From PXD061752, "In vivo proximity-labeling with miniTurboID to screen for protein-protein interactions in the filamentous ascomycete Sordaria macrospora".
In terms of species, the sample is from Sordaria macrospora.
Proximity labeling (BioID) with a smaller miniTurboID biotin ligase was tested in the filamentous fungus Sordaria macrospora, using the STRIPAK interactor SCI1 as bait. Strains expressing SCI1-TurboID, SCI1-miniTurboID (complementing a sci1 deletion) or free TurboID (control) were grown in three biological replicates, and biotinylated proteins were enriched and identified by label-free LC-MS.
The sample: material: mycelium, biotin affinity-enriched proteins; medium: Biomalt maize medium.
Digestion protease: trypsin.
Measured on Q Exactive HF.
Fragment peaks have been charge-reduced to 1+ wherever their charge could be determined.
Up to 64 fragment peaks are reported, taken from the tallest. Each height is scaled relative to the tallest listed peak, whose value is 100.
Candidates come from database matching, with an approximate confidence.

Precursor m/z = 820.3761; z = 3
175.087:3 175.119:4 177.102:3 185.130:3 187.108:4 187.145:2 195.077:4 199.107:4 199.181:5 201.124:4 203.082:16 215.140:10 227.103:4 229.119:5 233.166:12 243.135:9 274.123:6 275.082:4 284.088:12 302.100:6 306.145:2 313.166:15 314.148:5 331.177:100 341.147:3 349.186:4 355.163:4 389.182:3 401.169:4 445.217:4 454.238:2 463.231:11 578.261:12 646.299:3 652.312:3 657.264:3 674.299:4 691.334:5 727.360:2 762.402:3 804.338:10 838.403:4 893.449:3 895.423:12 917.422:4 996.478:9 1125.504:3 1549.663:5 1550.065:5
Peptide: LC(+57.02)NSQAFIEGDVETGFIDNW(+15.99)K
Estimated confidence: 75%
Alternative assignments: something unlisted, probability 25%
Measured neutral mass: 2458.106 Da
Fragment assignments:
349.186	y2
463.231	y3
578.261	y4
691.334	y5
838.403	y6
895.423	y7
996.478	y8
1125.504	y9
274.123	b2
674.299	b6
331.177	y2-18
445.217	y3-18
657.264	b6-17
804.338	b7-17
917.422	b8-17
646.299	a6
284.088	EGD-18 internal
302.100	EGD internal
306.145	TGF internal
401.169	EGDV internal